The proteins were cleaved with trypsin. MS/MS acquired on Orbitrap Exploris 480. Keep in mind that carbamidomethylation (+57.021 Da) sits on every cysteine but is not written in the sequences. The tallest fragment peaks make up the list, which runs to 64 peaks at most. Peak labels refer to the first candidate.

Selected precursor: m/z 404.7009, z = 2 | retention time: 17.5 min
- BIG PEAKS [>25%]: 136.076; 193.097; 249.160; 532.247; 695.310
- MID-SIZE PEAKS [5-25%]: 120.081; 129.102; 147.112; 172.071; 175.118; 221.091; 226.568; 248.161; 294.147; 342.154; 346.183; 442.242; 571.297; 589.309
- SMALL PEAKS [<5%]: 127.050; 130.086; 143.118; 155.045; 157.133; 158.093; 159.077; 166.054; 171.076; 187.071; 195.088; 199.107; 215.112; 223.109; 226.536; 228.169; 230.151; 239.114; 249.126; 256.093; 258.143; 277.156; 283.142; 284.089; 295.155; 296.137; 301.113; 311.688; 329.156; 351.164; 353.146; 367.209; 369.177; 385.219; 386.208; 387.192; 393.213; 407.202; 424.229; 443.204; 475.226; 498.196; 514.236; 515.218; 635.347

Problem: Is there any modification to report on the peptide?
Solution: No modification to report.

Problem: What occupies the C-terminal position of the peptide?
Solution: The residue is arginine (R).

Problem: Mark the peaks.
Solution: 136.076 imm(Y), 532.247 y5, 193.097 internal YG-CO, 695.310 y6, 249.160 a2, 346.183 y3, 175.118 y1, 172.071 internal NG, 221.091 internal YG, 515.218 y5-NH3, 475.226 y4, 158.093 y1-NH3, 301.113 internal GEN, 329.156 y3-NH3, 277.156 b2, 187.071 internal GE, 514.236 y5-H2O, 215.112 y2-NH3, 159.077 internal GE-CO

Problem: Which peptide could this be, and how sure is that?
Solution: LYGENGR [high, 95%]

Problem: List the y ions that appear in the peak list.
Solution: y1, y3, y4, y5 and y6.

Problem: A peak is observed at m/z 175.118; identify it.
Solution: The annotation at m/z 175.118 is y1, which stands for the last residue (R), charge 1+.

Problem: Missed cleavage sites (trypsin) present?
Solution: Missed cleavages: none.

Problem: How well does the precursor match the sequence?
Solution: m/z calculated: 404.7010. Resulting error: -0.3 ppm.